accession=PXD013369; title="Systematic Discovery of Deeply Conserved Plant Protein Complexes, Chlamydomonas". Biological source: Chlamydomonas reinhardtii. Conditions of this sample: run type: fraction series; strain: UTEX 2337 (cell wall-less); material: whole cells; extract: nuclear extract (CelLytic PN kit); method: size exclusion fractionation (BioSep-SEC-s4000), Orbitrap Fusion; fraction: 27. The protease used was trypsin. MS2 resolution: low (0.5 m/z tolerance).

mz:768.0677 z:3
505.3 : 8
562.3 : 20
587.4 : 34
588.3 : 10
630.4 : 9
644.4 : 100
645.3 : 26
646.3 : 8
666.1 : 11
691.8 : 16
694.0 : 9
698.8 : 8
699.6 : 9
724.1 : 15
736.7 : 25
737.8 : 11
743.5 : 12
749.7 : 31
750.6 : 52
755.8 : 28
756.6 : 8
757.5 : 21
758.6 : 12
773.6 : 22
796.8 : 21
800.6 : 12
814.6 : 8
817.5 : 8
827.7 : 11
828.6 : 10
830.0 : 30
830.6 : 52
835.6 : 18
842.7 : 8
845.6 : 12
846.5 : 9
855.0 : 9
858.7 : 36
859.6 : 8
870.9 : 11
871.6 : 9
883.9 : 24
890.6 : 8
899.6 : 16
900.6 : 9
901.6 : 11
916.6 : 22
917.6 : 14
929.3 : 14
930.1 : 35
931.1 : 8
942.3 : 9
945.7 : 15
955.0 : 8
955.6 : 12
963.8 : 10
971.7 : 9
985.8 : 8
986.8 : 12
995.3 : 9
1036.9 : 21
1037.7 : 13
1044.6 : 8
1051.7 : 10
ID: YNVAQQLVQLC[+57.0215]EVLGPDVTR, high
Modified residues: carbamidomethylation on C11
Molecular formula: C100H164N28O32S
Theoretical neutral mass: 2301.1787 Da
Explained intensity: 38%
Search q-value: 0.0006
Order taken from the database: Y1-V3, A4-L7, L10-E12, P16-R20
Fragment ions:
y5	587.4
y6	644.4
y7	757.5
y12++	694.0
y13++	743.5
y17++	963.8
b7	817.5
b8	916.6
b9	1044.6
b12++	724.1
b13++	773.6
b14++	830.0
b15++	858.7
b8-NH3	899.6
y5 M+1	588.3
y6 M+1	645.3
y7 M+1	758.6
b8-NH3 M+1	900.6
b8 M+1	917.6